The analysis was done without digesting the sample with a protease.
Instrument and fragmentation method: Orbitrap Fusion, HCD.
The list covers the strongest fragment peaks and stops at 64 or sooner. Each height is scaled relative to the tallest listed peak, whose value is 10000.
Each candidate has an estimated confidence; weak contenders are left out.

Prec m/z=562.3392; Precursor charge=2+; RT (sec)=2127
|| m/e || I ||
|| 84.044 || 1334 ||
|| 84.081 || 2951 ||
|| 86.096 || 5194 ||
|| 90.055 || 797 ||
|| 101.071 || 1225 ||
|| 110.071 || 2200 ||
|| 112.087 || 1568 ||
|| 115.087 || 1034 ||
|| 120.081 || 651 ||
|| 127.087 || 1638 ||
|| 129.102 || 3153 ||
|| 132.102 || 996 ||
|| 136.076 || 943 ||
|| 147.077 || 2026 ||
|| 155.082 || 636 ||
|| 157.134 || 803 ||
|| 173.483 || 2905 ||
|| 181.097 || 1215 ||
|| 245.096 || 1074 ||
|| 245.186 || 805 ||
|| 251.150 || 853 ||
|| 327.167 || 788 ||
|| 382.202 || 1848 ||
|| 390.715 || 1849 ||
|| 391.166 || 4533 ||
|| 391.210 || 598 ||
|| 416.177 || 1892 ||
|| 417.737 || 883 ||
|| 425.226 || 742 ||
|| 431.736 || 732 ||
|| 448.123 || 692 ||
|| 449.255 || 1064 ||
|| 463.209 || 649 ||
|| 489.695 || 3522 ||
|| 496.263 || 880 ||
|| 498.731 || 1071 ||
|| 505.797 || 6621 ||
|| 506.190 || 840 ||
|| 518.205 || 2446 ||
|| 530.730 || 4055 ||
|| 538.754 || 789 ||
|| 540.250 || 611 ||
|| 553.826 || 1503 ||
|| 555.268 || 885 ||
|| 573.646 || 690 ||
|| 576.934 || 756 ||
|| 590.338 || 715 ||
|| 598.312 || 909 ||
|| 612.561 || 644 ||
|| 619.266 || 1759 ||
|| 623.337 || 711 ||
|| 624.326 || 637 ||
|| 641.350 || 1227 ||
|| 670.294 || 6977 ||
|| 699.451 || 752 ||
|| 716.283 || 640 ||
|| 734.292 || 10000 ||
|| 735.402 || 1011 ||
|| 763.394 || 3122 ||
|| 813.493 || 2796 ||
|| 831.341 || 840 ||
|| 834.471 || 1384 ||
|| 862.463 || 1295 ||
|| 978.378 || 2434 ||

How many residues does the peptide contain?
Residue count: 10.

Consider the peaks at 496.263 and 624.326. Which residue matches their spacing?
Gap 128.063: glutamine (Q), residue mass 128.059.

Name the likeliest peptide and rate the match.
GPRNAQRVLL
Posterior probability: 99%

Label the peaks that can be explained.
84.044 -> imm(Q-NH3), 86.096 -> imm(L/I), 101.071 -> imm(Q), 112.087 -> imm(R-NH3), 127.087 -> a2, 132.102 -> y1, 155.082 -> b2, 245.186 -> y2, 382.202 -> b7-NH3++, 390.715 -> b7++, 425.226 -> b4, 431.736 -> b8-NH3++, 496.263 -> b5, 553.826 -> precursor-NH3++, 624.326 -> b6, 699.451 -> y6, 763.394 -> b7-NH3, 813.493 -> y7, 862.463 -> b8-NH3